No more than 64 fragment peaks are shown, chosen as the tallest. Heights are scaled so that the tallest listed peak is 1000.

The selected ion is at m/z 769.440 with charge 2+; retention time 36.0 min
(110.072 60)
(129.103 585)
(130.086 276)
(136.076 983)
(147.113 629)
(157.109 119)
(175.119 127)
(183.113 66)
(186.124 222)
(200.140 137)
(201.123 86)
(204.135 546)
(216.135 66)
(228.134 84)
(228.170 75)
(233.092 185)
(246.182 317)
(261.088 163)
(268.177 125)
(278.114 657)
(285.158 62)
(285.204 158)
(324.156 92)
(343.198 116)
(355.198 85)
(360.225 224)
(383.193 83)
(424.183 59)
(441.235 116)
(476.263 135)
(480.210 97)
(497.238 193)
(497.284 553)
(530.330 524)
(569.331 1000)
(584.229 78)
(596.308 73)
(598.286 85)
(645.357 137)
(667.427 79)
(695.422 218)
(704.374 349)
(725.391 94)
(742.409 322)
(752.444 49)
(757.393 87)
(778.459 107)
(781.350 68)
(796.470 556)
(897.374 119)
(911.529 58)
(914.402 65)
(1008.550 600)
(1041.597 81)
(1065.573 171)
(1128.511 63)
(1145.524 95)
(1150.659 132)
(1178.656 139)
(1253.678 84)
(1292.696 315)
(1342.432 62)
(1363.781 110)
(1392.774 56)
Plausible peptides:
1) RKPDVVTPN(+0.98)GLNVK | confident, 99%
PTMs: deamidation on N9
Chemical formula: C67H116N20O21
Matched intensity: 55%
Cleavages seen: 10 of 13
Organism: Homo sapiens
Neutral mass: 1536.865 Da
Stretches of unproven order: R1-K2, P3-D4
Fragment annotation:
129.103 → y_1-H2O
130.086 → y_1-NH3
147.113 → y_1
183.113 → int VT-H2O
200.140 → int LN-CO
201.123 → int VT
228.134 → int LN
228.170 → y_2-H2O
246.182 → y_2
268.177 → b_2-NH3
285.158 → int GLN
285.204 → b_2
343.198 → y_3-NH3
360.225 → y_3
383.193 → int PN(+0.98)GL
497.238 → int PN(+0.98)GLN
497.284 → b_4
530.330 → y_5
596.308 → int PN(+0.98)GLNV
645.357 → y_6
667.427 → a_6
695.422 → b_6
725.391 → y_7-NH3
742.409 → y_7
778.459 → b_7-H2O
796.470 → b_7
1008.550 → b_9
1041.597 → y_10
1065.573 → b_10
1150.659 → a_11
1178.656 → b_11
1253.678 → y_12
1292.696 → b_12

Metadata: Sample origin: Homo sapiens. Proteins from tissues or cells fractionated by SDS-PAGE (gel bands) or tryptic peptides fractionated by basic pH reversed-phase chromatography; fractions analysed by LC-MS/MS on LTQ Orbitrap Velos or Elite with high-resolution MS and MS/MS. Experimental condition: clinical group: histologically normal; time: adult; material: liver; extract: basic reversed-phase peptide fractionation; method: basic reversed-phase fractionation, LTQ Orbitrap Elite; fraction: 01. Peptides were generated by digestion with trypsin. Fragmentation was done with HCD.